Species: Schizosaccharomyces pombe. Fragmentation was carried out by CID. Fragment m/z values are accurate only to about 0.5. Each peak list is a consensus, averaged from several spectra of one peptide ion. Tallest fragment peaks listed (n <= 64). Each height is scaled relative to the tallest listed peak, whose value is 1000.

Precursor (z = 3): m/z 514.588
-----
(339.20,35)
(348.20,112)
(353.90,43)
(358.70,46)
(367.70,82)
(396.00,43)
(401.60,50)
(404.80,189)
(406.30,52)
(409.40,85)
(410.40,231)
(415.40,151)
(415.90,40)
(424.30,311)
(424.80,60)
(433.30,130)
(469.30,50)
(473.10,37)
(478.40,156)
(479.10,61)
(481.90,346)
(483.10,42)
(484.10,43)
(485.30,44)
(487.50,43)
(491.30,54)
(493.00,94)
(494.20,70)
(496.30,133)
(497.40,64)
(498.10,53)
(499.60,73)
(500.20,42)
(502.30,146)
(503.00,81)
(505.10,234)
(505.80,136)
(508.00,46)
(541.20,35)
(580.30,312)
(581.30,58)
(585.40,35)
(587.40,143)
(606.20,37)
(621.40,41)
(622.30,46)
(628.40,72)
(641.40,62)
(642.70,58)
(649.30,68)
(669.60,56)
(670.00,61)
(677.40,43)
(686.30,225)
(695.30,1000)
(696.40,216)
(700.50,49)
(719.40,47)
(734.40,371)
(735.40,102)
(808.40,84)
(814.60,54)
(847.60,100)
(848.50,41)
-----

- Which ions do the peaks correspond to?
  433.30 -> y4; 580.30 -> y5; 695.30 -> y6; 348.20 -> y6++; 808.40 -> y7; 404.80 -> y7++; 478.40 -> y8++; 587.40 -> b5; 734.40 -> b6; 367.70 -> b6++; 847.60 -> b7; 424.30 -> b7++; 481.90 -> b8++; 415.40 -> b7-H2O++; 581.30 -> y5 iso1; 696.40 -> y6 iso1; 735.40 -> b6 iso1; 848.50 -> b7 iso1

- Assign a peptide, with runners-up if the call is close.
  IKDTEFIDFNDGK
Reliability: confident

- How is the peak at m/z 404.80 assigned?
  The annotation at m/z 404.80 is y7++, which stands for the last 7 residues (IDFNDGK), charge 2+.

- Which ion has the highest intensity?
  What appears at m/z 695.30 is y6, namely the last 6 residues (DFNDGK), charge 1+.